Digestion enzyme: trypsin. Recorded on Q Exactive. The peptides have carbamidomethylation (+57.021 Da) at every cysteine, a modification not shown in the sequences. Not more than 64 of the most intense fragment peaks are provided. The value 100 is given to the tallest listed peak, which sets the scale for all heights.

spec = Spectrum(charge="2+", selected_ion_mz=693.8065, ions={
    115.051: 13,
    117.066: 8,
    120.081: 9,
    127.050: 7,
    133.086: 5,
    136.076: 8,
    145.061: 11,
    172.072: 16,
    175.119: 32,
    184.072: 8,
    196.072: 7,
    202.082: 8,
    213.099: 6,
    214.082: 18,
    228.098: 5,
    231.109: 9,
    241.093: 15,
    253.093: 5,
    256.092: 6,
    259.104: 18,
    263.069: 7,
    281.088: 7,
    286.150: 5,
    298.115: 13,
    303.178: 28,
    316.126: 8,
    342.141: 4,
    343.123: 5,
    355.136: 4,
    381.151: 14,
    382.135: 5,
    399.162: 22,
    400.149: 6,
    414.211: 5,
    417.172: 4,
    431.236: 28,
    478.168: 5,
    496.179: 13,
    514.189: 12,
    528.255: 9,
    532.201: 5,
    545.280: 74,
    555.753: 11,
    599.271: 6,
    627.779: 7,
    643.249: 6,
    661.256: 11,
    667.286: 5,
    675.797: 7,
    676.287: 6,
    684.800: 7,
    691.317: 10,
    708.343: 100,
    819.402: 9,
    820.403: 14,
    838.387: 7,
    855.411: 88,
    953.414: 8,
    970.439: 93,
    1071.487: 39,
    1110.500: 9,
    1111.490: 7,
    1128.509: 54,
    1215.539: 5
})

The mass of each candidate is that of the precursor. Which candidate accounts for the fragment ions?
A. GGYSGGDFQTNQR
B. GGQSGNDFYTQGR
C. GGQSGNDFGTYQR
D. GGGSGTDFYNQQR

The answer is D, GGGSGTDFYNQQR. The b and y ion matches total 3 for A, 2 for B, 3 for C and 16 for D.

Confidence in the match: 0.99
Ions assigned: {"115.051": "b2", "117.066": "GS-CO internal", "120.081": "immonium F", "127.050": "GS-H2O internal", "136.076": "immonium Y", "145.061": "GS internal", "172.072": "b3", "175.119": "y1", "184.072": "GGS-H2O internal", "202.082": "GGS internal", "231.109": "a4", "241.093": "b4-H2O", "259.104": "b4", "286.150": "y2-NH3", "298.115": "b5-H2O", "303.178": "y2", "316.126": "b5", "399.162": "b6-H2O", "414.211": "y3-NH3", "417.172": "b6", "431.236": "y3", "514.189": "b7-H2O", "528.255": "y4-NH3", "532.201": "b7", "545.280": "y4", "555.753": "y9-H2O++", "599.271": "y10-H2O++", "627.779": "y11-H2O++", "661.256": "b8-H2O", "684.800": "precursor-H2O++", "691.317": "y5-NH3", "708.343": "y5", "838.387": "y6-NH3", "855.411": "y6", "953.414": "y7-NH3", "970.439": "y7", "1071.487": "y8", "1110.500": "y9-H2O", "1111.490": "y9-NH3", "1128.509": "y9", "1215.539": "y10"}